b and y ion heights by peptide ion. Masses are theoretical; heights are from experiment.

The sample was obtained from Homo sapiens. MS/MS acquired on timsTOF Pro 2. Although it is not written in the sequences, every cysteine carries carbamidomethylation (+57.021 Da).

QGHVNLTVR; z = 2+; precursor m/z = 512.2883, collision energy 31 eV
#1 488.319 ... 6 y4
#2 602.362 ... 100 y5
#3 649.342 ... 5 b6
#4 701.430 ... 69 y6
#5 838.489 ... 34 y7
#6 895.511 ... 31 y8

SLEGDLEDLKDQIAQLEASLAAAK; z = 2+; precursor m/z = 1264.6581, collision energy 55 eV
#1 560.340 ... 29 y6
#2 615.298 ... 94 b6
#3 631.377 ... 83 y7
#4 744.341 ... 60 b7
#5 859.368 ... 40 b8
#6 1072.600 ... 69 y11
#7 1100.547 ... 65 b10
#8 1185.684 ... 100 y12
#9 1215.574 ... 60 b11
#10 1313.742 ... 62 y13
#11 1343.633 ... 78 b12

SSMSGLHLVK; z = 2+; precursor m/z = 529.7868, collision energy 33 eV
#1 359.265 ... 41 y3
#2 393.144 ... 15 b4
#3 496.324 ... 32 y4
#4 563.249 ... 6 b6
#5 609.408 ... 13 y5
#6 666.430 ... 34 y6
#7 700.308 ... 14 b7
#8 753.462 ... 100 y7
#9 813.392 ... 19 b8
#10 884.502 ... 40 y8
#11 912.461 ... 16 b9
#12 971.534 ... 19 y9

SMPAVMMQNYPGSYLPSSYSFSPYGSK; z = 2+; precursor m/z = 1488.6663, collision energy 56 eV
#1 387.170 ... 100 b4
#2 454.230 ... 77 y4
#3 551.282 ... 72 y5
#4 1153.484 ... 53 b10
#5 1209.542 ... 49 y11
#6 1557.653 ... 55 b14

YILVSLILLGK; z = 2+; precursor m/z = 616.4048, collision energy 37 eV
#1 430.302 ... 62 y4
#2 743.503 ... 100 y7
#3 842.571 ... 28 y8
#4 955.655 ... 36 y9
#5 1068.739 ... 34 y10

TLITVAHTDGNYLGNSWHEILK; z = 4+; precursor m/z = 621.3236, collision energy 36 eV
#1 413.235 ... 62 y6 2+
#2 429.271 ... 14 b4
#3 502.324 ... 100 y4
#4 505.269 ... 50 b10 2+
#5 598.825 ... 82 y10 2+
#6 639.382 ... 82 y5
#7 737.378 ... 26 y12 2+
#8 825.462 ... 35 y6
#9 837.483 ... 22 b8
#10 873.926 ... 61 y15 2+
#11 912.494 ... 12 y7
#12 942.455 ... 86 y16 2+
#13 977.974 ... 74 y17 2+
#14 1026.537 ... 14 y8
#15 1055.503 ... 75 b19 2+
#16 1078.032 ... 54 y19 2+
#17 1083.558 ... 44 y9
#18 1123.574 ... 6 b11
#19 1168.587 ... 100 b21 2+
#20 1196.642 ... 65 y10

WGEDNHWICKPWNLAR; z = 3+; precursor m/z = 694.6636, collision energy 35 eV
#1 373.151 ... 23 b3
#2 378.711 ... 49 y6 2+
#3 442.759 ... 18 y7 2+
#4 473.283 ... 32 y4
#5 488.178 ... 5 b4
#6 579.316 ... 15 y9 2+
#7 599.740 ... 20 b9 2+
#8 602.221 ... 23 b5
#9 659.362 ... 20 y5
#10 663.788 ... 32 b10 2+
#11 672.356 ... 50 y10 2+
#12 739.279 ... 15 b6
#13 740.885 ... 38 y11 2+
#14 756.415 ... 62 y6
#15 797.907 ... 20 y12 2+
#16 855.420 ... 18 y13 2+
#17 884.510 ... 22 y7
#18 919.941 ... 13 y14 2+
#19 925.359 ... 9 b7
#20 948.452 ... 100 y15 2+
#21 954.436 ... 18 b15 2+
#22 1038.443 ... 24 b8
#23 1044.541 ... 13 y8
#24 1157.625 ... 19 y9
#25 1198.474 ... 16 b9
#26 1326.568 ... 6 b10
#27 1594.806 ... 13 y12

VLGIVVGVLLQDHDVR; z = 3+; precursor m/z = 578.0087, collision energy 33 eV
#1 213.160 ... 100 b2
#2 270.181 ... 92 b3
#3 274.187 ... 79 y2
#4 383.265 ... 76 b4
#5 441.725 ... 75 y7 2+
#6 482.334 ... 40 b5
#7 498.267 ... 86 y8 2+
#8 526.273 ... 72 y4
#9 576.312 ... 59 y10 2+
#10 625.846 ... 75 y11 2+
#11 638.424 ... 88 b7
#12 641.300 ... 80 y5
#13 675.380 ... 84 y12 2+
#14 760.433 ... 75 y14 2+
#15 769.359 ... 58 y6
#16 816.975 ... 39 y15 2+
#17 882.443 ... 70 y7
#18 995.527 ... 42 y8
#19 1094.595 ... 42 y9
#20 1151.617 ... 91 y10
#21 1250.685 ... 53 y11

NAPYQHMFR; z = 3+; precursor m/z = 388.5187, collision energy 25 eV
#1 322.187 ... 98 y2
#2 359.676 ... 54 y5 2+
#3 441.208 ... 53 y6 2+
#4 446.203 ... 66 b4
#5 453.228 ... 10 y3
#6 489.734 ... 96 y7 2+
#7 495.219 ... 41 b8 2+
#8 574.262 ... 48 b5
#9 590.287 ... 100 y4
#10 718.345 ... 72 y5
#11 881.409 ... 42 y6
#12 978.461 ... 33 y7